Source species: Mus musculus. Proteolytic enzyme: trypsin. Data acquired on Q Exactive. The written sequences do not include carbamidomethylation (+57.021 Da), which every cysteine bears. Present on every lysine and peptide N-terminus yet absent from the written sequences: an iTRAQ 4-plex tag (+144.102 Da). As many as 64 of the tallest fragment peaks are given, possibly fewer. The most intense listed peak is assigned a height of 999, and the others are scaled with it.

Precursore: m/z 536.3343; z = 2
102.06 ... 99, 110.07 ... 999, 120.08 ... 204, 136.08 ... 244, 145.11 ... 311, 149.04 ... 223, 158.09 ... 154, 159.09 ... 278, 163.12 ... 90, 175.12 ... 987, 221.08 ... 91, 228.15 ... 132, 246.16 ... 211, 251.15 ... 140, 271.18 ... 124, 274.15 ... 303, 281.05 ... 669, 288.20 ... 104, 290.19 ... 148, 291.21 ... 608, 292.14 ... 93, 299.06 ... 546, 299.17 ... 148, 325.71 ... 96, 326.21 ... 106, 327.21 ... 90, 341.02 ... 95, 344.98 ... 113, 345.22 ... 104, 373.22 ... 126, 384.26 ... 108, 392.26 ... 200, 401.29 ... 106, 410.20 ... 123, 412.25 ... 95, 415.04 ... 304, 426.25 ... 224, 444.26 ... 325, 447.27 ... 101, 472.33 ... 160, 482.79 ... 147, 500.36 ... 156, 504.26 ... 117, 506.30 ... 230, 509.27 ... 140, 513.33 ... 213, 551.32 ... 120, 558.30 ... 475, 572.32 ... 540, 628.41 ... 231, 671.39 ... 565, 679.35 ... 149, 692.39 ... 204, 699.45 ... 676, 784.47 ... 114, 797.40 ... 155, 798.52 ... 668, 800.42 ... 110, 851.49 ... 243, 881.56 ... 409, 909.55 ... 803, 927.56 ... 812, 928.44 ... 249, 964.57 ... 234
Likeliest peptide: EVAQVLIR (almost certain)
Chemical formula: C45[13C]3H86N13[15N]O13; Precursor mass error: -2.7 ppm; Share of listed intensity explained: 38%; Bond coverage: 7 of 7; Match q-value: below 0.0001; Protein's organism: Mus musculus; Stretches of unproven order: none
Peak assignments: 102.06 (Imm-E), 145.11 (tag ion), 158.09 (y1-NH3), 175.12 (y1), 246.16 (a1), 271.18 (y2-NH3), 274.15 (b1), 288.20 (y2), 299.17 (internal-VAQ), 345.22 (a2), 373.22 (b2), 384.26 (y3-NH3), 401.29 (y3), 412.25 (internal-AQVL), 426.25 (b3-H2O), 444.26 (b3), 500.36 (y4), 572.32 (b4), 628.41 (y5), 671.39 (b5), 699.45 (y6), 784.47 (b6), 798.52 (y7)